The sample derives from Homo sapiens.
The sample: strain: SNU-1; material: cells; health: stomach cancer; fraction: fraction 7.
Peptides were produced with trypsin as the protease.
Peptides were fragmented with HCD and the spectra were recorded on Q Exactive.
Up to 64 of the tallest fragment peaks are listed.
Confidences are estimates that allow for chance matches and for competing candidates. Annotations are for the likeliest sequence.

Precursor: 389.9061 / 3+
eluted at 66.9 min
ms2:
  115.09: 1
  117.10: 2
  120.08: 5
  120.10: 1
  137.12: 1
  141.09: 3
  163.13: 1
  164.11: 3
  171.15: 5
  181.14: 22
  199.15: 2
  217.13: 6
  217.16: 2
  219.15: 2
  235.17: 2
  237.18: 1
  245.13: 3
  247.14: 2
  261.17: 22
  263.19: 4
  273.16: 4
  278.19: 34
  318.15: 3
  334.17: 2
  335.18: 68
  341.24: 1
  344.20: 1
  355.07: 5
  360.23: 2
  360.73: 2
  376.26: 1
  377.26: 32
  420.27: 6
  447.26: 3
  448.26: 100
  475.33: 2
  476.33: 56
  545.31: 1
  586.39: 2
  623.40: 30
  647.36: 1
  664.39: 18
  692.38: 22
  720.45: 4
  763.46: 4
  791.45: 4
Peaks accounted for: 120.08 (imm. F), 163.13 (y1-H2O), 164.11 (y1-NH3), 171.15 (internal VV-CO), 181.14 (y1), 199.15 (internal VV), 217.13 (internal PF-CO), 219.15 (internal FV-CO), 245.13 (internal PF), 247.14 (internal FV), 261.17 (y2-NH3), 273.16 (b5++), 278.19 (y2), 318.15 (b3-NH3), 335.18 (b3), 344.20 (internal PFV), 360.23 (y3-NH3), 360.73 (y6++), 377.26 (y3), 420.27 (a4), 448.26 (b4), 476.33 (y4), 545.31 (b5), 623.40 (y5), 664.39 (a6), 692.38 (b6), 720.45 (y6), 763.46 (a7), 791.45 (b7)
Match: R[+6.0201]GDLPFVVPR[+6.0201] [99%]
Formula: C41[13C]12H86N16O13
Calculated monoisotopic mass: 1166.6963 Da
Mass error: +0.2 ppm
Explained intensity: 93%
Bonds covered: 7 of 9
Source protein: Myosin-9 (MYH9, P35579)
Organism: Homo sapiens
Precursor neutral mass: 1166.696 Da